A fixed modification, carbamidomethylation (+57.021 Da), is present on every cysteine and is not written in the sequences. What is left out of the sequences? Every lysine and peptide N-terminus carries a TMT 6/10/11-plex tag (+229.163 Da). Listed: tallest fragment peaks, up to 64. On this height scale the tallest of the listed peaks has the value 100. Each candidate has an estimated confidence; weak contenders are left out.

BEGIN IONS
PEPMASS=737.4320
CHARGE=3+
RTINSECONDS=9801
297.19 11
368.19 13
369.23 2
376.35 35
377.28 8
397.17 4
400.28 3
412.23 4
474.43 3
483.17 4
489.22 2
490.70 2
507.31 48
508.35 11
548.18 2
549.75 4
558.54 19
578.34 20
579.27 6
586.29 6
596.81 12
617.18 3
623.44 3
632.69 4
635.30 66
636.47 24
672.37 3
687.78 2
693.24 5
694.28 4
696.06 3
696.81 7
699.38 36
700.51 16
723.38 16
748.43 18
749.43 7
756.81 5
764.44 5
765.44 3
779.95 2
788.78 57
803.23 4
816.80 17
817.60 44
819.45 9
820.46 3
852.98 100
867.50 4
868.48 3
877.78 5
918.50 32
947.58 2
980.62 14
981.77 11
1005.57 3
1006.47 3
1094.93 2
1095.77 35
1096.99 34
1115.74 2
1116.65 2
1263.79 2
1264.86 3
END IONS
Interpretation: AVWIPALDPAQALGAMK [0.99]
Modifications: only the fixed ones; Formula: C97[13C]8H170N22[15N]2O25S; Explained intensity: 77%; Cleavages seen: 14 of 16; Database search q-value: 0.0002; Taxon: Paratrimastix pyriformis; Measured neutral mass: 2209.274 Da; Order not fixed by the main ion series: A1-V2, P5-A6
Marked peaks: 376.35: y1 | 377.28: y1 13C | 400.28: b2 | 474.43: y7++ | 489.22: y2-H2O | 507.31: y2 | 508.35: y2 13C | 558.54: y9++ | 578.34: y3 | 579.27: y3 13C | 586.29: b3 | 596.81: b9++ | 623.44: b10-H2O++ | 635.30: y4 | 636.47: y4 13C | 672.37: y11++ | 699.38: b4 | 700.51: b4 13C | 723.38: b12-H2O++ or b12-NH3++ | 748.43: y5 | 749.43: y5 13C | 788.78: b13++ | 816.80: b14++ | 819.45: y6 | 820.46: y6 13C | 852.98: b15++ | 867.50: b6 | 918.50: b16++ | 947.58: y7 | 980.62: b7 | 981.77: b7 13C | 1095.77: b8 | 1115.74: y9 | 1263.79: b10

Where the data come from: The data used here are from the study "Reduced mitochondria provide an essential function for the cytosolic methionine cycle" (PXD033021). The sample is from Paratrimastix pyriformis. The proteins underwent trypsin digestion. Mass spectrometer: Orbitrap Fusion. Fragmentation method: CID. Fragments were measured at unit resolution, so match them within 0.5 m/z.